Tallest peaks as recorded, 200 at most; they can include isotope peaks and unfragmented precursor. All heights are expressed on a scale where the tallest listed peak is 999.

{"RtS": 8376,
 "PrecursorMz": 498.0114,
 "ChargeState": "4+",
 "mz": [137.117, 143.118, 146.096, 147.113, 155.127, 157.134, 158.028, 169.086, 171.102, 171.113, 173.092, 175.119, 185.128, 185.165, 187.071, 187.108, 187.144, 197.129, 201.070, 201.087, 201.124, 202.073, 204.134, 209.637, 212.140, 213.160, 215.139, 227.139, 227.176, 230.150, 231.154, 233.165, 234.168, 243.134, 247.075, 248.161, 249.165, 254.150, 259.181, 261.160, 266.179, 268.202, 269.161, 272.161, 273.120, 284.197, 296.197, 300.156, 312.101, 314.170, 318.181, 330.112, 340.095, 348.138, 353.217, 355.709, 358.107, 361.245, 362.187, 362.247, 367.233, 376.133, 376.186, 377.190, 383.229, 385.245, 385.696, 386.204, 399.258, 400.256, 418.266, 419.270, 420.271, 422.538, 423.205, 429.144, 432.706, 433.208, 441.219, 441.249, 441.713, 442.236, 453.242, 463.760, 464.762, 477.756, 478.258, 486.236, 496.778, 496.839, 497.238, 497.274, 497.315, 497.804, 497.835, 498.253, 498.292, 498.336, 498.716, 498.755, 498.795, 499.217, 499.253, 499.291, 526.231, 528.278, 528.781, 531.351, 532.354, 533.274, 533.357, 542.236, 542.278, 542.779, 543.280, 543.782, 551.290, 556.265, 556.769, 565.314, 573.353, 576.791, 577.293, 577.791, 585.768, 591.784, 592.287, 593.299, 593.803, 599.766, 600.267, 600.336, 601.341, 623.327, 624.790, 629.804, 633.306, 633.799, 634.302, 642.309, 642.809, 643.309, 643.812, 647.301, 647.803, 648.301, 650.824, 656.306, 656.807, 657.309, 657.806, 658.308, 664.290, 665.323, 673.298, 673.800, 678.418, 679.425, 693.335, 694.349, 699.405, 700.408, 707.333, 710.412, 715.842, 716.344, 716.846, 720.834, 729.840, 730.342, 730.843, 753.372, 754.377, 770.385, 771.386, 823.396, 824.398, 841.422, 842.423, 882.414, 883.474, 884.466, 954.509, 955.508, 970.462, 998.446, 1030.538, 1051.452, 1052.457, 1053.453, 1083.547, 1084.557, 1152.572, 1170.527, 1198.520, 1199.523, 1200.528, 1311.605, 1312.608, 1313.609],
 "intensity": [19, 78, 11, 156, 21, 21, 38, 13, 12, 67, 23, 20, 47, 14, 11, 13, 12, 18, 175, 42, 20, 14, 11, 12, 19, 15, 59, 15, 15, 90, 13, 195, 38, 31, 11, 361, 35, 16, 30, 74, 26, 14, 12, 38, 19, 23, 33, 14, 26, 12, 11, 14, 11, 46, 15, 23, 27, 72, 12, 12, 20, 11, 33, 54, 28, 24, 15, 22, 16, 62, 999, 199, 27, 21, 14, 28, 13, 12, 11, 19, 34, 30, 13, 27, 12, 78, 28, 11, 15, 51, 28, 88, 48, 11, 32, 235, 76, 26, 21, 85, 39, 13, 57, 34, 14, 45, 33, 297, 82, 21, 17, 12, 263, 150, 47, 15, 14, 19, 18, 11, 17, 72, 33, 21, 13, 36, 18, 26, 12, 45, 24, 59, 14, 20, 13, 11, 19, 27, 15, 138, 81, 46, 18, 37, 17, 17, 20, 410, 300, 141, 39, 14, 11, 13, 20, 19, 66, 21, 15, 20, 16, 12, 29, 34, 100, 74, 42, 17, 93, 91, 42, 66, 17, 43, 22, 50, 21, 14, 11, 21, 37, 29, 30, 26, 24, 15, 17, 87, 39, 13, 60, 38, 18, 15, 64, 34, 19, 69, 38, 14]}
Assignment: LFDKHELAEC(+125.05)FLGLTK (very strong)
Elemental formula: C92H141N21O26S | Calculated mass: 1988.0077 Da | Backbone bonds with an ion: 12 of 15 | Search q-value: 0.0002 | Protein: GTPase-GDP dissociation stimulator vimar (vimar, A1Z6S7) | Stretches of unproven order: L1-F2, K4-E6
Ion assignments: y4+ (418.266), b10++ (656.306), y2+ (248.161), b10++ iso1 (656.807), y5+ (531.351), b9++ (542.278), y4+ iso1 (419.270), a2+ (233.165), y1+ (147.113), b9++ iso1 (542.779), b10++ iso2 (657.309), b11++ (729.840), b11++ iso1 (730.342), y2-H2O+ (230.150), y5+ iso1 (532.354), b8++ (477.756), internal LG-CO (143.118), b2+ (261.160), y3+ (361.245), b10+ (1311.605), internal LG (171.113), y6+ (678.418), y4-H2O+ (400.256), b9+ (1083.547), internal LT (215.139), internal LA (185.128), b9++ iso2 (543.280), internal C(+125.05)F-CO (348.138), b6+ (770.385), internal AE (201.087), b11++ iso2 (730.843), b10++ iso3 (657.806), internal GLT (272.161), b9+ iso1 (1084.557), a2+ iso1 (234.168), b10+ iso1 (1312.608), b7+ (883.474), b10-H2O++ (647.301), y2+ iso1 (249.165), b3+ (376.186), internal EL (243.134), b7++ (442.236), b8+ (954.509), internal AEC(+125.05) (429.144), b8++ iso1 (478.258), internal EC(+125.05) (358.107), y4+ iso2 (420.271), b8+ iso1 (955.508), y5++ (266.179), internal LGLT (385.245), internal LGL (284.197), internal AE-CO (173.092), b6+ iso1 (771.386), internal LA-CO (157.134), y6+ iso1 (679.425), b9-H2O++ (533.274), b5-H2O+ (623.327), y4-NH3++ (201.124), internal LT-H2O (197.129), b11-H2O++ (720.834), b10-H2O++ iso1 (647.803), b10-H2O++ iso2 (648.301), y5+ iso2 (533.357), internal GLT-H2O (254.150), b6++ (385.696), b9++ iso3 (543.782), b10+ iso2 (1313.609), internal EC(+125.05)-CO (330.112), y2-H2O+ iso1 (231.154), internal ELA (314.170), internal LT-CO (187.144), y4++ (209.637), y3+ iso1 (362.247), internal EC(+125.05)-H2O (340.095), internal C(+125.05)F (376.133), internal FLG (318.181)

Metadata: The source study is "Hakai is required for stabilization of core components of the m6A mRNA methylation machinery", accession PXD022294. Sample organism: Drosophila melanogaster. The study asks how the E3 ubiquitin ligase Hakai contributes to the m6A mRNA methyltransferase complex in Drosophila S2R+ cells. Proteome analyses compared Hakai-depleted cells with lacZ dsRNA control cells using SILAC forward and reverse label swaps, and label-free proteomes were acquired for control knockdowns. Conditions of this sample: strain: S2R+; material: cells; silac mix: Hakai knockdown (heavy) vs lacZ control knockdown (light), forward. Digestion of the proteins employed trypsin. Fragmentation: HCD; instrument: Q Exactive Plus.